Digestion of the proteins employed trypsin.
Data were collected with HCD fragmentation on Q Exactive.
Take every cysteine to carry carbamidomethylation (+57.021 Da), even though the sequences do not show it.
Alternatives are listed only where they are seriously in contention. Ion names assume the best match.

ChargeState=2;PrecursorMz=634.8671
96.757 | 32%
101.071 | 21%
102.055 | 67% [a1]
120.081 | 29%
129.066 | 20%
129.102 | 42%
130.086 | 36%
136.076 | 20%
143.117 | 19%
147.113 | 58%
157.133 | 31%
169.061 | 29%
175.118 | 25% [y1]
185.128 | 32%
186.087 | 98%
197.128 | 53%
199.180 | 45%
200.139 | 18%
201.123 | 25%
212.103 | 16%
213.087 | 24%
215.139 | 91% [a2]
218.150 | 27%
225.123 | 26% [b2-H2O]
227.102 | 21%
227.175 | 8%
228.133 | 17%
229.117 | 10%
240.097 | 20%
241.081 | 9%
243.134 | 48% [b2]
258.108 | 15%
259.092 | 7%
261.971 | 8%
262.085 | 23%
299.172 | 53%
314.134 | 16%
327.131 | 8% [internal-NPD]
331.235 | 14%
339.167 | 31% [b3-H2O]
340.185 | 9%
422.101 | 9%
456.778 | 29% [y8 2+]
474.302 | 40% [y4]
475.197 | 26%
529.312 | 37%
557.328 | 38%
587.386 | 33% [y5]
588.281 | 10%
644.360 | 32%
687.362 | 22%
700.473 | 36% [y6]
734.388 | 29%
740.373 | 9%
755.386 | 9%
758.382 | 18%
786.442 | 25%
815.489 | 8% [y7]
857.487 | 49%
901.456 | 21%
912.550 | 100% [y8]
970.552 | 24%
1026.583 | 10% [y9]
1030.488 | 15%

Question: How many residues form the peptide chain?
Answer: Length: 11 residues.

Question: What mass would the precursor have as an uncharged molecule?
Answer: 1267.720 Da, i.e. (m/z − 1.00728) × 2.

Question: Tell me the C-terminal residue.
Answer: Arginine, R.

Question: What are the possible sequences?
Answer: ELNPDIISLVR
How sure: 99%
Next best: none
Probably mixed in: TCNVLVALEEQSPEIAK, 3+, precursor 634.33. Ions: 147.113 (y1) | 218.150 (y2) | 262.085 (b2) | 331.235 (y3) | 475.197 (b4) | 557.328 (y5) | 588.281 (b5) | 644.360 (y6) | 758.382 (b7) | 901.456 (y8)